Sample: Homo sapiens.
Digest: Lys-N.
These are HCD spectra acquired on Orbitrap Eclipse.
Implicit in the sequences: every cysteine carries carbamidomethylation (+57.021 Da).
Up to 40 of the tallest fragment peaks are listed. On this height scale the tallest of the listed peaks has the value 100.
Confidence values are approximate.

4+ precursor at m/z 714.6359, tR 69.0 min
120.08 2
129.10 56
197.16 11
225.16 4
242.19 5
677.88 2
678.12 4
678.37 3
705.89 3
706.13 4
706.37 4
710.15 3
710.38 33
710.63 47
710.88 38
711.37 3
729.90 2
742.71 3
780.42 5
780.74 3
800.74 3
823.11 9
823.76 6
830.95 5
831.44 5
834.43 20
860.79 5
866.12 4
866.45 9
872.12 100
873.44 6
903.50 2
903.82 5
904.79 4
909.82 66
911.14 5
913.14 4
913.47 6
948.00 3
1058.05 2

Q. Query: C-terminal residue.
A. Glutamate (E)

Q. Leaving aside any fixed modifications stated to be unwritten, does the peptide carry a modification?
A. No, none.

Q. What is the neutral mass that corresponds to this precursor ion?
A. Using (m/z − 1.00728) × 4, the mass is 2854.514 Da.

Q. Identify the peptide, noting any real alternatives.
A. KILTERGYSFTTTAEREIVRDIKE (99%)

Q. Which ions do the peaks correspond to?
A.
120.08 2 immonium F
129.10 56 none
197.16 11 none
225.16 4 b_2-NH3
242.19 5 b_2
677.88 2 none
678.12 4 none
678.37 3 none
705.89 3 none
706.13 4 none
706.37 4 none
710.15 3 none
710.38 33 parent-NH3++++
710.63 47 parent-NH3++++ M+1
710.88 38 parent-NH3++++ M+2
711.37 3 none
729.90 2 y_12++
742.71 3 none
780.42 5 y_13++
780.74 3 none
800.74 3 y_20+++
823.11 9 b_21+++
823.76 6 none
830.95 5 y_14++
831.44 5 none
834.43 20 y_21+++
860.79 5 b_22+++
866.12 4 none
866.45 9 none
872.12 100 y_22+++
873.44 6 none
903.50 2 b_23+++
903.82 5 none
904.79 4 none
909.82 66 y_23+++
911.14 5 none
913.14 4 none
913.47 6 none
948.00 3 y_16++
1058.05 2 y_18++

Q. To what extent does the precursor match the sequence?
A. Calculation gives m/z 714.6370, hence an error of -1.5 ppm.

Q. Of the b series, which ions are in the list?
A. b2, b21, b22 and b23.

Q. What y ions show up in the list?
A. y12, y13, y14, y16, y18, y20, y21, y22 and y23.